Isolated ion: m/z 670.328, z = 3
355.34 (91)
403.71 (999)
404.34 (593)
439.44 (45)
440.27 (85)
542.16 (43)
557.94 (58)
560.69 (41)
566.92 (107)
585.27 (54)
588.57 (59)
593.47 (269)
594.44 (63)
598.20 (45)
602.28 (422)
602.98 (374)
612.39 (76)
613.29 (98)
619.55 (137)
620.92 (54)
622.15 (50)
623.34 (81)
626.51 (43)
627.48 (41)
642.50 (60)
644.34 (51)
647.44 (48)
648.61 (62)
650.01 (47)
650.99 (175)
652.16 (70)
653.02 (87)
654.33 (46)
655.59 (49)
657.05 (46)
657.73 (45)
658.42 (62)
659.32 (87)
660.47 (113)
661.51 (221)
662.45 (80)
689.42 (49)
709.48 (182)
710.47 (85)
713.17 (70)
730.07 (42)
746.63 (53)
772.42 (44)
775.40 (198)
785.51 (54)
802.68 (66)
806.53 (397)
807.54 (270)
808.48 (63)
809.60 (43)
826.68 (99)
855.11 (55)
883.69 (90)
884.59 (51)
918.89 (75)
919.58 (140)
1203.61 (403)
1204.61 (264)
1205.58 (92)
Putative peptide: ATAGGPAHPGDEAAPPTAPAPR
Conf.: 90%
Alternatives: none
Calculated monoisotopic mass: 2007.9763 Da
Explained intensity: 49%
Cleavages seen: 9 of 21
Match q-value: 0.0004
Protein match: Uncharacterized protein (CHLRE_02g084200v5, A0A2K3E0R4)
Position in protein: 28-49
Taxon: Chlamydomonas reinhardtii
Measured neutral mass: 2007.962 Da
Order not shown by the fragments: A1-T2, P6-A13, T17-A18, P19-R22
Peak assignments: 355.34 (y7++), 403.71 (y8++), 439.44 (y9++), 440.27 (y4), 566.92 (b13++), 593.47 (b14-H2O++), 602.28 (b14++), 612.39 (y6), 613.29 (y20+++), 650.99 (b15++), 709.48 (y7), 710.47 (y7 13C), 785.51 (b18++), 806.53 (y8), 826.68 (y17++), 855.11 (y18++), 883.69 (y19++), 1203.61 (b14), 1204.61 (b14 13C)

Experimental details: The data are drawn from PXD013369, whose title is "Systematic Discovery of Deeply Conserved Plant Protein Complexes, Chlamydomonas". The sample was taken from Chlamydomonas reinhardtii. Recorded for this sample: run type: fraction series; strain: UTEX 2337 (cell wall-less); material: whole cells; extract: nuclear extract (CelLytic PN kit); method: size exclusion fractionation (BioSep-SEC-s4000), Orbitrap Fusion; fraction: 34. Protein digestion was performed with trypsin. The fragment scans are low resolution (about ±0.5 m/z).